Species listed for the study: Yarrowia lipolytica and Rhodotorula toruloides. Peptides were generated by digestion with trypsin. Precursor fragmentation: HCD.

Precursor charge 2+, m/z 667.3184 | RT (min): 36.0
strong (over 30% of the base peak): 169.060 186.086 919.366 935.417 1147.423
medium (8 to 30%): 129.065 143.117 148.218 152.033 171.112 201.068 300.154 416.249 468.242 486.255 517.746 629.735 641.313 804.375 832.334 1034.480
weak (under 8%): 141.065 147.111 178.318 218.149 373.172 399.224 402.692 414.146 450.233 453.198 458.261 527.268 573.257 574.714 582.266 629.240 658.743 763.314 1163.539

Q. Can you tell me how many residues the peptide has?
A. Length: 12 residues.

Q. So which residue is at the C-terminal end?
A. R, arginine.

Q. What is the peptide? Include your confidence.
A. GLEVMYNGHTGR
Reliability: very strong

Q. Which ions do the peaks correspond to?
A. 143.117 is a2; 171.112 is b2; 300.154 is b3; 399.224 is b4; 402.692 is y7^2+; 517.746 is y9^2+; 527.268 is y5; 573.257 is y10-H2O^2+; 582.266 is y10^2+; 641.313 is y6; 804.375 is y7; 935.417 is y8; 1034.480 is y9; 1163.539 is y10

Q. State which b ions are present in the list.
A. b2, b3 and b4.

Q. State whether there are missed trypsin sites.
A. Missed sites: 0.

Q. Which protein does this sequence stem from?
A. DNA-directed RNA polymerase subunit beta (Rt10032_c05g2168, A0A511KCP7, Rhodotorula toruloides), residues 1094 to 1105 (not unique: other genes encoding it, 1).

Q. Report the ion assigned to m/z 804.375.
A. m/z 804.375: y7, the last 7 residues (YNGHTGR), charge 1+.